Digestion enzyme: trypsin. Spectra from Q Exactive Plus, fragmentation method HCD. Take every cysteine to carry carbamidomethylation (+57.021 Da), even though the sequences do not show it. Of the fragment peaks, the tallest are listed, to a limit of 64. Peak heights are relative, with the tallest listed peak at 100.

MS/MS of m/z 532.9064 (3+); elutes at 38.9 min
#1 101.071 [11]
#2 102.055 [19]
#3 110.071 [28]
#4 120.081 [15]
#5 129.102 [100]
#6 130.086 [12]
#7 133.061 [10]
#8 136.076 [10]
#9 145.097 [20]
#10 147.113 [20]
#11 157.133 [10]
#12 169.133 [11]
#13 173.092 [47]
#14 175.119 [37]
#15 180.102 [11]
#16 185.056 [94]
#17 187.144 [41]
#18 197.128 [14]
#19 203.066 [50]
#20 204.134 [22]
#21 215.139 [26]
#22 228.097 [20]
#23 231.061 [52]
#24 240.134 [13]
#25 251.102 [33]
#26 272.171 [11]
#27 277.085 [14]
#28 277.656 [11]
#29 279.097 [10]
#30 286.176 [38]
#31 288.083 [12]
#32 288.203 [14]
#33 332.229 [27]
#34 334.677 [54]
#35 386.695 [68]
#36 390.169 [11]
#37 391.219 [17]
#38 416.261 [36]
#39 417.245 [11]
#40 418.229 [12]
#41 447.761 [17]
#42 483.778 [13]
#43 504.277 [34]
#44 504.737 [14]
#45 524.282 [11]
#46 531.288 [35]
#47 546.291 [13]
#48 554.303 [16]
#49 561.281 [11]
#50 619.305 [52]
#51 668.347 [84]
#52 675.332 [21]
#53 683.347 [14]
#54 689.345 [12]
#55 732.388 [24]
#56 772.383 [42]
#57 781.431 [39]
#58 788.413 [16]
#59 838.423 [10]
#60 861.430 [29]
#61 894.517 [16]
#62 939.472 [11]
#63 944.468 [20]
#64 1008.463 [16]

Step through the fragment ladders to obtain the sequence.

The precursor is at m/z 532.9064, its charge is 3+, and its neutral mass is 1595.697 Da.

y series, read from the C-terminus, beginning at water plus a proton (19.018):
y1 147.113: +128.095 = K
y2 204.134: +57.021 = G
y3 332.229: +128.095 = K
y5 504.277: +172.048 = a gap (could be D + G, in either order)
y6 619.305: +115.028 = D
y7 732.388: +113.083 = L/I
y8 861.430: +129.042 = E
y9 1008.463: +147.033 = M(+15.99)
Between the last y ion and the whole peptide (MH+): 588.24 = a gap that this step does not resolve

b series, N-terminal end first, starting from the mass of a proton (1.007):
b2 231.061: +230.054 = maybe D + D
b3 288.083: +57.022 = G

b 288.083 plus y 1008.463 differs from the neutral mass plus two protons by 301.17 = a gap that this step does not resolve

Partial sequence: <230.054>G<301.17>M(+15.99)ELD<172.048>KGK. Any L could be I.

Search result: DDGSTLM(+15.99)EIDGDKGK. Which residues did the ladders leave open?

- DD: calculated 230.054, observed 230.054
- STL: calculated 301.164, observed 301.17
- GD: calculated 172.048, observed 172.048
Peptide mass: 1595.698 Da (calculated).

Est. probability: 99%
Marked peaks: {"129.102": "y1-H2O", "231.061": "b2", "619.305": "y6", "203.066": "a2", "504.277": "y5", "861.430": "y8", "332.229": "y3", "732.388": "y7", "204.134": "y2", "147.113": "y1", "944.468": "y9-CH4SO", "102.055": "immonium E", "1008.463": "y9", "504.737": "y9²⁺", "130.086": "y1-NH3", "288.083": "b3", "390.169": "int. LM(+15.99)E", "561.281": "y10²⁺"}
Likely interfering peptide: TALIHDGLAR, 2+, precursor 533.80. Ions: b2 173.092, y1 175.119, b3 286.176, y4 416.261, y5 531.288, y6 668.347, y7 781.431, y8 894.517